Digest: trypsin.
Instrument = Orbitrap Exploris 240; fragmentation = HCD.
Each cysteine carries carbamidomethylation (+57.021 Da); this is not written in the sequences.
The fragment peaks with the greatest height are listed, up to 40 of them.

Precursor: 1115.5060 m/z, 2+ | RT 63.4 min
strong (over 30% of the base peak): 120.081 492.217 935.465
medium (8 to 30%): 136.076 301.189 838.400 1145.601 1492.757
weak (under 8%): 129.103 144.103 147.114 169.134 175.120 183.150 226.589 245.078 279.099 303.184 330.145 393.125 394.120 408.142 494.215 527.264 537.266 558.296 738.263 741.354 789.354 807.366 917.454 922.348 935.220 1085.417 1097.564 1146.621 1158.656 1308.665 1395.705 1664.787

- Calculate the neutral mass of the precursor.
  Result 2228.997 Da; calc: (m/z − 1.00728) × 2.

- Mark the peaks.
  147.114 = y(1) +K | 537.266 = y(4) +QFD | 741.354 = y(6) +GF | 838.400 = y(7) +P | 935.465 = y(8) +P | 1145.601 = y(10) +PI | 1308.665 = y(11) +Y | 1395.705 = y(12) +S | 1492.757 = y(13) +P | 1664.787 = y(15) +GD | 279.099 = b(2) +YD | 408.142 = b(3) +E | 738.263 = b(7) | 922.348 = b(9) +PS | 1085.417 = b(10) +Y | 129.103 = y(1)-H2O | 917.454 = y(8)-H2O | 245.078 = int DE | 527.264 = int PPGFQ | 558.296 = int PSYPI | 120.081 = imm. F | 136.076 = imm. Y

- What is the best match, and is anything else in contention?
  YDESAGDPSYPIPPGFQFDK
Estimated probability: 0.99